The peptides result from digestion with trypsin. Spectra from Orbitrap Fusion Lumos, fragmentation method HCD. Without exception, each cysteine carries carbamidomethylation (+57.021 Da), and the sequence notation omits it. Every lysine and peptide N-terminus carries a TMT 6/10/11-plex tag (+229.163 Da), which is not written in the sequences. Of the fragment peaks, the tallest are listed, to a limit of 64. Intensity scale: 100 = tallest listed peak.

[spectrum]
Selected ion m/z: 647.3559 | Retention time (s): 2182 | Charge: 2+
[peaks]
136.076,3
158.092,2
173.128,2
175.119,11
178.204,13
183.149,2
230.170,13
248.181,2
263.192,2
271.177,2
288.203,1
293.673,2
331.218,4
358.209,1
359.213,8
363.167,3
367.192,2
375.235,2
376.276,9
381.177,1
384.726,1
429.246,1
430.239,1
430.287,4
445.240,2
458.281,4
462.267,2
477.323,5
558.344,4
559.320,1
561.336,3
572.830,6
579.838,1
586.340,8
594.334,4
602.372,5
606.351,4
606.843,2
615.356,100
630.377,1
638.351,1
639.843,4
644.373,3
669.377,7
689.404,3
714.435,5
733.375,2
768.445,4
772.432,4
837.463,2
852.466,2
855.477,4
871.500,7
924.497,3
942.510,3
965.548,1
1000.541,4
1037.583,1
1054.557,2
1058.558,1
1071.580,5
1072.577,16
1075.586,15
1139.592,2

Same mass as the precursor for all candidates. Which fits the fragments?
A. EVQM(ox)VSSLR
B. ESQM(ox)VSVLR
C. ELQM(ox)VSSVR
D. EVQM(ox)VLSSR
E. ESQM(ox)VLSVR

Candidate A.

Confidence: 99%
Peak assignments:
  175.119 y1
  288.203 y2
  375.235 y3
  462.267 y4
  561.336 y5
  359.213 b1
  458.281 b2
  586.340 b3
  733.375 b4
  158.092 y1-NH3
  271.177 y2-NH3
  358.209 y3-NH3
  445.240 y4-NH3
  644.373 y6-CH4SO
  772.432 y7-CH4SO
  871.500 y8-CH4SO
  669.377 b4-CH4SO
  768.445 b5-CH4SO
  855.477 b6-CH4SO
  942.510 b7-CH4SO
  331.218 a1
  430.287 a2
  558.344 a3
  615.356 precursor-CH4SO^2+
  638.351 precursor-H2O^2+
  230.170 intact tag